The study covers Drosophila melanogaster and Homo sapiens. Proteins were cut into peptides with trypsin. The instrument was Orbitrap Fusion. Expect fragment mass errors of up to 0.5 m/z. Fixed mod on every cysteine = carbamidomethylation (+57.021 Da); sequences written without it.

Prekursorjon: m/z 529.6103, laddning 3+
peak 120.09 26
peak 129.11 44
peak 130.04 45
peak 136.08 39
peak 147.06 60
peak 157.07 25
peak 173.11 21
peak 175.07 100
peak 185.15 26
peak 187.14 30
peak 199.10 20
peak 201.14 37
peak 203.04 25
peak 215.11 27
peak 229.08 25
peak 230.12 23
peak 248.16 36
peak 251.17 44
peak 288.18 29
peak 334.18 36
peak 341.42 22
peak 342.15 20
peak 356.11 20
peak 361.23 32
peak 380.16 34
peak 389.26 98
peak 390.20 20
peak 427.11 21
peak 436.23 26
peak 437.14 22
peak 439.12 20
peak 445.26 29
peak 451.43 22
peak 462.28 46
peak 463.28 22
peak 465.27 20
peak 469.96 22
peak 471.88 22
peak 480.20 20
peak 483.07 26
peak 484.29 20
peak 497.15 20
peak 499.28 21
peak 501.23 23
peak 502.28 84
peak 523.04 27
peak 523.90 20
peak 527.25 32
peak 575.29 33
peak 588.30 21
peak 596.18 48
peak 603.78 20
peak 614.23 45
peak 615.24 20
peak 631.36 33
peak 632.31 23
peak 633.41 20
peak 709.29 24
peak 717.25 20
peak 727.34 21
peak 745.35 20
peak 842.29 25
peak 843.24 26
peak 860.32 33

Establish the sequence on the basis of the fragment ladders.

The precursor at m/z 529.6103, charge 3+, has a neutral mass of 1585.809 Da.

With water plus a proton (19.018) as the starting point, the y ladder from the C-terminus reads:
y1 175.07: +156.05 = R
y2 288.18: +113.11 = L/I
y3 389.26: +101.08 = T
y4 502.28: +113.02 = L/I
y5 631.36: +129.08 = E
y6 745.35: +113.99 = N
y7 860.32: +114.97 = D
Between the last y ion and the whole peptide (MH+): 726.50 = an open gap

b series, read from the N-terminus, starting from a proton (1.007):
b2 251.17: +250.16 = a mass that would fit H + L/I, or S + Y
b3 380.16: +128.99 = E
b4 527.25: +147.09 = F
b5 614.23: +86.98 = S
b6 727.34: +113.11 = L/I
b7 842.29: +114.95 = D

Partial sequence: <250.16>EFSLDNELTLR. L = Leu or Ile.

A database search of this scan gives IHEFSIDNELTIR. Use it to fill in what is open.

The gap of 250.16 is IH, calculated 250.143.
Its calculated mass is 1585.810 Da, and the precursor gives 1585.809.

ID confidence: confident, 99%
Ion assignments: 175.07 [y1] | 288.18 [y2] | 389.26 [y3] | 502.28 [y4] | 631.36 [y5] | 745.35 [y6] | 860.32 [y7] | 251.17 [b2] | 380.16 [b3] | 527.25 [b4] | 614.23 [b5] | 727.34 [b6] | 842.29 [b7] | 157.07 [y1-H2O] | 709.29 [b6-H2O] | 499.28 [a4] | 120.09 [F immonium] | 390.20 [y3 isotope] | 615.24 [b5 isotope]